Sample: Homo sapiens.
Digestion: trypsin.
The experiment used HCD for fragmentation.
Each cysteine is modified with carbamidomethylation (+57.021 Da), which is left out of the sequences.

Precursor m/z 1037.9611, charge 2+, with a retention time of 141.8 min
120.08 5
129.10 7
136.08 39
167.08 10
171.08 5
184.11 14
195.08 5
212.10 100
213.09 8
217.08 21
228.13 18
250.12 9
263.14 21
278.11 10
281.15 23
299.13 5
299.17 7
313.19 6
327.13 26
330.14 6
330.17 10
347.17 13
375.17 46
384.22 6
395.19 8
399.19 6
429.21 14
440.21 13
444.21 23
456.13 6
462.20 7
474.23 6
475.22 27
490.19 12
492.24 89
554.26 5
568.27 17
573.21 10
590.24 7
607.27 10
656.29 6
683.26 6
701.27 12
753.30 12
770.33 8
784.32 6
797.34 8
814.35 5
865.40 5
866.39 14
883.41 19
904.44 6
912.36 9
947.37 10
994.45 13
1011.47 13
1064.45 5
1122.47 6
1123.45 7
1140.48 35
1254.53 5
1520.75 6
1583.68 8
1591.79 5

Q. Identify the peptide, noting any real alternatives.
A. TDLNPDNLQGGDDLDPNYV, near certain

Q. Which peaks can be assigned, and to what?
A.
281.15	y2
395.19	y3
492.24	y4
607.27	y5
1064.45	y10
217.08	b2
330.17	b3
444.21	b4
656.29	b6
770.33	b7
883.41	b8
1011.47	b9
1583.68	b15
263.14	y2-H2O
474.23	y4-H2O
475.22	y4-NH3
590.24	y5-NH3
753.30	b7-NH3
865.40	b8-H2O
866.39	b8-NH3
994.45	b9-NH3
299.17	internal-LQG
327.13	internal-NPD
375.17	internal-PNY
440.21	internal-DLNP
490.19	internal-DPNY
568.27	internal-PDNLQ
136.08	imm(Y)

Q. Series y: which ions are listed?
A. y2, y3, y4, y5 and y10.